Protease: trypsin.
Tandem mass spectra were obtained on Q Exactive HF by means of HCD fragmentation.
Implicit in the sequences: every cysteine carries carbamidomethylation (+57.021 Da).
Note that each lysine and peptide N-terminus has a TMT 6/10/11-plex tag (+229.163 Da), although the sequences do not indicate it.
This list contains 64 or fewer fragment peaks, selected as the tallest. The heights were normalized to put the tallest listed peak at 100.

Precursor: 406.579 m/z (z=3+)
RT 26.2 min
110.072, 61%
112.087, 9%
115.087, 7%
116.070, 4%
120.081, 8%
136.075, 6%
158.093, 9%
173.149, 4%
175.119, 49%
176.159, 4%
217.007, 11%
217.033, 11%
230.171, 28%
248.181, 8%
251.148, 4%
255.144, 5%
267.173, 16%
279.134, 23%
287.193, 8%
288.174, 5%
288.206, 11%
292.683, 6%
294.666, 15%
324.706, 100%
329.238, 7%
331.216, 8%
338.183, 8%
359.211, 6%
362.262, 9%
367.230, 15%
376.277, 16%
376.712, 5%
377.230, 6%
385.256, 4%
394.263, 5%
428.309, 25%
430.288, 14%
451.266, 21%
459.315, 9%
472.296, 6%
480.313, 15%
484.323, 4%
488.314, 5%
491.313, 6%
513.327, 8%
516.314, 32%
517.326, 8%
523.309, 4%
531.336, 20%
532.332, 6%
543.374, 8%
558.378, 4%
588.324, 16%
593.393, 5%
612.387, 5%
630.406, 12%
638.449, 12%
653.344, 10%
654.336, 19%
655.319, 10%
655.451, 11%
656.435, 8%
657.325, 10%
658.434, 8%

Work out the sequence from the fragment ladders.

The neutral mass of the precursor (m/z 406.579, 3+) is 1216.715 Da.

y ladder, read from the C-terminal end, beginning with water plus a proton (19.018):
y1 175.119: +156.101 = R
y2 338.183: +163.064 = Y
y3 451.266: +113.083 = L/I
y4 588.324: +137.058 = H
Mass difference, last y ion to MH+: 629.40 = an unresolved gap

b ions read from the N-terminal end; the starting point is a proton (1.007):
b1 331.216: +330.209 = T with the terminal +229.16
b2 430.288: +99.072 = V
b3 531.336: +101.048 = T
b4 630.406: +99.070 = V

The peptide comes out as TVTVHLYR, calculated mass 1216.713 Da. The masses do not tell L from I, so that choice is not read from the ladders.

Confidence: 0.99
Peak identities:
- immonium H, 110.072
- immonium R-NH3, 112.087
- immonium Y, 136.075
- y1-NH3, 158.093
- y1, 175.119
- whole tag, 230.171
- y4(2+), 294.666
- b1, 331.216
- y2, 338.183
- b2, 430.288
- y3, 451.266
- b3-H2O, 513.327
- b3, 531.336
- y4, 588.324
- b4-H2O, 612.387
- b4, 630.406